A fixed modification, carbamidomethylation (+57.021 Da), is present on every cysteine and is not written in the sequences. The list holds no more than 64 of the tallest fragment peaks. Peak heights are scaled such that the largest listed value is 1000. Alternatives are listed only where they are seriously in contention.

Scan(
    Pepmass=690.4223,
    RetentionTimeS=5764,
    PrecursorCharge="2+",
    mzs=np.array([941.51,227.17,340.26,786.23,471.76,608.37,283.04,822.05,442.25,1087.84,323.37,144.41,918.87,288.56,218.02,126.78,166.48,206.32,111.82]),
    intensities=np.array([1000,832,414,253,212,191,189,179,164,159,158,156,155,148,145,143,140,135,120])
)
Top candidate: ILLVPGSGQIINR
Posterior probability: 90%
Monoisotopic mass: 1378.8296 Da | Matched intensity: 46% | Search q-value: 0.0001 | Protein: ATP-binding cassette sub-family D member 3 (ABCD3, A0A671Y0Z1) | Species: Sparus aurata | Residues whose order the peaks leave open: P5-R13
Fragment ions:
y9 941.51
b2 227.17
b3 340.26

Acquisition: The material is from Sparus aurata. Recorded for this sample: material: liver; trial: overcrowding; time: 54 days. The protease used was trypsin. Instrument used: Q Exactive.